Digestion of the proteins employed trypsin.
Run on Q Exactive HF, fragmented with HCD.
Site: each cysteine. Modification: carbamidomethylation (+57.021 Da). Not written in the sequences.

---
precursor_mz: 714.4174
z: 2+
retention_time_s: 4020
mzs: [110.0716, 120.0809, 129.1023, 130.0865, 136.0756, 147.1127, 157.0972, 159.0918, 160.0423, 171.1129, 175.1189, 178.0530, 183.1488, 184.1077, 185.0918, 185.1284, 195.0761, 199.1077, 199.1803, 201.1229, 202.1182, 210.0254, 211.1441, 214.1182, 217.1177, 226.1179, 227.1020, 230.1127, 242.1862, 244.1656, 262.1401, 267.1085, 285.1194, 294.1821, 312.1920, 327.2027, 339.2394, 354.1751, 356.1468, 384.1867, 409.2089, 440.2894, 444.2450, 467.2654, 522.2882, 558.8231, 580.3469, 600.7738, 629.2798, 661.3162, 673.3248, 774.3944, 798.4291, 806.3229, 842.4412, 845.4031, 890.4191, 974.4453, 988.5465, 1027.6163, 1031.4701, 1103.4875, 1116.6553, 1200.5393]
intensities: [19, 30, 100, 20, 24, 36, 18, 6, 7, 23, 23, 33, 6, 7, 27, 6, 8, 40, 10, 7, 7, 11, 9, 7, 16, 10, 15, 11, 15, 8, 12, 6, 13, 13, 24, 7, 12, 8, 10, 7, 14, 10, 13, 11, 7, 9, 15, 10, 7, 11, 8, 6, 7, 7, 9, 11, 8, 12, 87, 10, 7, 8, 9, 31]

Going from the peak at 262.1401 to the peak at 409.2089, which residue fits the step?
Subtraction gives 147.0688, which matches the residue mass of phenylalanine (F) (147.0684).

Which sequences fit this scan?
  TPLKPAGQLIFDK - very high, 99%

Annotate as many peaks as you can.
y1 147.1127, y2 262.1401, y3 409.2089, y4 522.2882, y9 988.5465, y10 2+ 558.8231, b2 199.1077, b3 312.1920, b4 440.2894, y1-H2O 129.1023, y1-NH3 130.0865, b3-H2O 294.1821, a2 171.1129, internal-PAG 226.1179, internal-PLK 339.2394, internal-PAGQ 354.1751, internal-PAGQLI 580.3469, imm(F) 120.0809

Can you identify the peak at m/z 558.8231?
That peak, m/z 558.8231, is y10 2+: the last 10 residues (KPAGQLIFDK), charge 2+.

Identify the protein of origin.
Uncharacterized protein (GEV33_011694, A0A8J6HAR9), residues 15 to 27.